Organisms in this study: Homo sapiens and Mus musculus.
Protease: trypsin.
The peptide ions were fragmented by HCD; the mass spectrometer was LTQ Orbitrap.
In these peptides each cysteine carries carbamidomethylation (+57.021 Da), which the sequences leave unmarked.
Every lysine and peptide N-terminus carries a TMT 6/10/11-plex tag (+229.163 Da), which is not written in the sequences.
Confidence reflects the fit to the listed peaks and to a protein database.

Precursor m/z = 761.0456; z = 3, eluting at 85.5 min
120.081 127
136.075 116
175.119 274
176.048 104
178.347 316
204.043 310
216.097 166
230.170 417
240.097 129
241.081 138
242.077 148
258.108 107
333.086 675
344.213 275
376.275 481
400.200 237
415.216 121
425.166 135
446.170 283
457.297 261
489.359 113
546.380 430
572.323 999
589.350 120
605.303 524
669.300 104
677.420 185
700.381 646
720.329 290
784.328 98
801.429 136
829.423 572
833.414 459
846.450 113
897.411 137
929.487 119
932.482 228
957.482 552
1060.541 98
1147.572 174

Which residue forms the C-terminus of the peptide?
Arginine, R.

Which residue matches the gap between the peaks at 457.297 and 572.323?
That is a gap of 115.026, so it matches aspartate (D) (residue mass 115.027).

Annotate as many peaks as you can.
175.119 y1 +R
669.300 y5
784.328 y6 +D
897.411 y7 +L
344.213 b1 +N
457.297 b2 +L
572.323 b3 +D
700.381 b4 +Q
829.423 b5 +E
957.482 b6 +Q
605.303 y5-CH4SO
720.329 y6-CH4SO
833.414 y7-CH4SO
932.482 y8-CH4SO
1060.541 y9-CH4SO
1147.572 y10-CH4SO
801.429 a5
929.487 a6
120.081 imm F
230.170 whole tag

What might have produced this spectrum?
1. NLDQEQLSQVLDAM[Oxidation]FER: 99%

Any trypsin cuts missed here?
No.